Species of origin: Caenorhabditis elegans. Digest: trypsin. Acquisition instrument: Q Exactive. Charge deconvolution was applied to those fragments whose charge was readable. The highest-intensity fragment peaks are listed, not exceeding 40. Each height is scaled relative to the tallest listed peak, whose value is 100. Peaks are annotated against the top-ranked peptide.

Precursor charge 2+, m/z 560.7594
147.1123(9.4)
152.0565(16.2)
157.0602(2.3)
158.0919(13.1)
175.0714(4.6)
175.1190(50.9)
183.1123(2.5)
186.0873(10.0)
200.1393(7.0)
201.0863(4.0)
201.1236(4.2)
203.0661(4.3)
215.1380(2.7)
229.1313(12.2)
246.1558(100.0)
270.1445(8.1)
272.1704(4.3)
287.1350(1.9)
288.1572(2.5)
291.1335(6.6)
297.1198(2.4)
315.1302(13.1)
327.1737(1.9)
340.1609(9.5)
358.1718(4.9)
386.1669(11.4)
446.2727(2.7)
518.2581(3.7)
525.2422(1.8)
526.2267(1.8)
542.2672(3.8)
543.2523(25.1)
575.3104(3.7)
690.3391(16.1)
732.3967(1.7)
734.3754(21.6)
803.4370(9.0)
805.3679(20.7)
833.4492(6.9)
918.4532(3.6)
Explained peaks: 158.0919 is y1-17 | 175.0714 is a2 | 175.1190 is y1 | 203.0661 is b2 | 288.1572 is y5^2 | 446.2727 is y4 | 575.3104 is y5 | 690.3391 is y6 | 805.3679 is y7 | 918.4532 is y8
Top hit: SDLDDETIGR
P(correct): 0.99
Elemental formula: C44H73N13O21
Theoretical neutral mass: 1119.5044 Da
Mass error: -0.1 ppm
Share of listed intensity explained: 28%
Bonds covered: 6 of 9
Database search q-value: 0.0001
Taxon: Caenorhabditis elegans
Measured neutral mass: 1119.504 Da